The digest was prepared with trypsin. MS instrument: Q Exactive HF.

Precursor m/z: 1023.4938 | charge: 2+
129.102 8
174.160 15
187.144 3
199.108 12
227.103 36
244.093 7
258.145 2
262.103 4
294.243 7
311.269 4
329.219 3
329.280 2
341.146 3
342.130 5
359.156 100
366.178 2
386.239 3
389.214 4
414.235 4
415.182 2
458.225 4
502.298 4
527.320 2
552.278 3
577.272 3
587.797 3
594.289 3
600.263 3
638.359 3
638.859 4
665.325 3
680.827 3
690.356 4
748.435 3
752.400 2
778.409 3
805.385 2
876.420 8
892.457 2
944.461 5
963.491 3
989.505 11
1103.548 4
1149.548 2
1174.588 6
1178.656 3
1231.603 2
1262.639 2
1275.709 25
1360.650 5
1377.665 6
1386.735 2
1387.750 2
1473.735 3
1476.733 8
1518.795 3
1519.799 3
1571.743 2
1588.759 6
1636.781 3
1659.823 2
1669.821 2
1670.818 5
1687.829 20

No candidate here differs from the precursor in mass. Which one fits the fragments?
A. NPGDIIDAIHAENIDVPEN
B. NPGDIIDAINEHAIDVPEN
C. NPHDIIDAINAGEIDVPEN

Which one? C, NPHDIIDAINAGEIDVPEN. b and y ions matched in the spectrum: 8 for A, 8 for B and 18 for C.

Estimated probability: 99%
Explained peaks:
- internal PE-CO, 199.11
- internal PE, 227.10
- y2-H2O, 244.09
- y2, 262.10
- y3-H2O, 341.15
- y3-NH3, 342.13
- y3, 359.16
- internal HDI, 366.18
- internal GEID, 415.18
- y4, 458.23
- b10 2+, 552.28
- b5, 577.27
- b11 2+, 587.80
- b13 2+, 680.83
- b6, 690.36
- b7, 805.39
- b8, 876.42
- b9, 989.51
- b10, 1103.55
- b11, 1174.59
- b12, 1231.60
- b13, 1360.65
- b14, 1473.74
- b15-NH3, 1571.74
- b15, 1588.76
- b16-H2O, 1669.82
- b16, 1687.83